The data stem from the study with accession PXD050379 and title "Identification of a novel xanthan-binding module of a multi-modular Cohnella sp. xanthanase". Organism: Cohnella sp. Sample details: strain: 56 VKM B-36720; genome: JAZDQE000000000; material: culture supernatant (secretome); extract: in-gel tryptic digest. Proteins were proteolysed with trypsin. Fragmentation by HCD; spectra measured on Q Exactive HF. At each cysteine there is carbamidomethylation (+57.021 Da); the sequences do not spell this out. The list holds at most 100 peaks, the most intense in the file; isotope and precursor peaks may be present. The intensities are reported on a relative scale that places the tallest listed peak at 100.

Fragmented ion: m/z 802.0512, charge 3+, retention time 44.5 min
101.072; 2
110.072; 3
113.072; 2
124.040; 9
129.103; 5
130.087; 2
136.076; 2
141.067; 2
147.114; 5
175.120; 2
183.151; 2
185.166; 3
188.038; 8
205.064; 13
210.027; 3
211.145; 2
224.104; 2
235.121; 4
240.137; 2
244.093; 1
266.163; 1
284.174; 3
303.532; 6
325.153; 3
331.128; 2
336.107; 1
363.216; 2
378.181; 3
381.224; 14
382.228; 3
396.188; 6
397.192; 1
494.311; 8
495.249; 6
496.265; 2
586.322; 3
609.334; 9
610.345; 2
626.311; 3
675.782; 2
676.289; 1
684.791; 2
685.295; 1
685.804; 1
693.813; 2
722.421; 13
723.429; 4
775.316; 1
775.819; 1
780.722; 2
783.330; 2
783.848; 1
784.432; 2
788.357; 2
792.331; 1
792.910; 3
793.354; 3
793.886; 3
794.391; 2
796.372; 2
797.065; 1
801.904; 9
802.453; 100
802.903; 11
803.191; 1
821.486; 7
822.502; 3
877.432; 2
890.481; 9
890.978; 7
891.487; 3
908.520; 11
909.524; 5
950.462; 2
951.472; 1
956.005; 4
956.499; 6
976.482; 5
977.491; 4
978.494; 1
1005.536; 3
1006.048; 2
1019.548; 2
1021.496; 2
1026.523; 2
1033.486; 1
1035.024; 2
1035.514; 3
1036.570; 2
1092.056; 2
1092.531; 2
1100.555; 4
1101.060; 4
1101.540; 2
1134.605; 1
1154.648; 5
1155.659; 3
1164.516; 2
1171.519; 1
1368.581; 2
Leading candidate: GM(ox)MTTIHSYTNDQSVLDLPHK
ID confidence: secure, 99%
Modified residues: oxidation on M2
Chemical formula: C102H162N28O35S2
Calculated monoisotopic mass: 2403.1199 Da
Matched intensity: 35%
Cleavages seen: 13 of 20
Source protein: Glyceraldehyde-3-phosphate dehydrogenase (gap, A0ABT6TRD7)
Measured neutral mass: 2403.132 Da
Order not fixed by the main ion series: G1-M2, T4-I6, S8-D12
Fragment ions: 147.114 y1; 284.174 y2; 381.224 y3; 494.311 y4; 609.334 y5; 722.421 y6; 821.486 y7; 908.520 y8; 1036.570 y9; 877.432 y15++; 1035.024 y18++; 1100.555 y19++; 205.064 b2; 336.107 b3; 788.357 b7; 1368.581 b12; 684.791 b12++; 792.331 b14++; 129.103 y1-H2O; 130.087 y1-NH3; 266.163 y2-H2O; 363.216 y3-H2O; 1019.548 y9-NH3; 1134.605 y10-NH3; 1026.523 y18-NH3++; 141.067 b2-CH4SO; 675.782 b12-H2O++; 783.330 b14-H2O++; 780.722 precursor-CH4SO+++; 796.372 precursor-NH3+++; 331.128 int. TND; 101.072 imm. Q; 110.072 imm. H; 136.076 imm. Y; 382.228 y3 isotope; 676.289 b12-H2O++ isotope; 685.295 b12++ isotope; 723.429 y6 isotope; 909.524 y8 isotope; 1101.060 y19++ isotope